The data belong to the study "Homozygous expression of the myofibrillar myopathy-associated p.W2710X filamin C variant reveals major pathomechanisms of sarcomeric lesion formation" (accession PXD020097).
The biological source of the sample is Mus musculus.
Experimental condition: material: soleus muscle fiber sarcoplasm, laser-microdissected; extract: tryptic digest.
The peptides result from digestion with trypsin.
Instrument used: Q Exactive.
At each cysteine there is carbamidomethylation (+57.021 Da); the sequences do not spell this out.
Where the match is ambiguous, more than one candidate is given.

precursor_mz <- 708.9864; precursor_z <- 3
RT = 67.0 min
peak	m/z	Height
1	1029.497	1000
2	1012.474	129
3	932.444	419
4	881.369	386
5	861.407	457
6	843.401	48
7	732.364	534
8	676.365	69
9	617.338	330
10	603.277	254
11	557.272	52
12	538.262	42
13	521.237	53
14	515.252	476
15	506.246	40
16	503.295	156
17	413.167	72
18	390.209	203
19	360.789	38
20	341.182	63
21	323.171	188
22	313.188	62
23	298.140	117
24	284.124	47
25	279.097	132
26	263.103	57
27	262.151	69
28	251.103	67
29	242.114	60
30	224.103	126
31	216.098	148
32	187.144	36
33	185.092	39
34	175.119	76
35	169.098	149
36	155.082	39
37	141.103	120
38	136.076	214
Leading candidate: TNPGSVFDYDPAEDNIQSR
Probability correct: 0.99
Other possibilities: none close
PTMs: none; Calculated mass: 2123.9396 Da; Precursor error: -1.0 ppm; Explained intensity: 86%; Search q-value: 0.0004; Neutral mass: 2123.937 Da; Order not shown by the fragments: T1-N2, P3-D10
Annotation: [(175.119, "y1+"), (262.151, "y2+"), (390.209, "y3+"), (503.295, "y4+"), (617.338, "y5+"), (732.364, "y6+"), (861.407, "y7+"), (932.444, "y8+"), (1029.497, "y9+"), (515.252, "y9++"), (216.098, "b2+"), (843.401, "y7-H2O+"), (1012.474, "y9-NH3+"), (506.246, "y9-H2O++"), (538.262, "b6-H2O+"), (141.103, "int. PA-CO"), (155.082, "int. PG"), (169.098, "int. PA"), (224.103, "int. PGS-H2O"), (242.114, "int. PGS"), (251.103, "int. DY-CO"), (263.103, "int. FD"), (279.097, "int. DY"), (284.124, "int. DPA"), (298.140, "int. PAE"), (341.182, "int. PGSV"), (413.167, "int. DPAE"), (603.277, "int. PGSVFD"), (136.076, "imm(Y)")]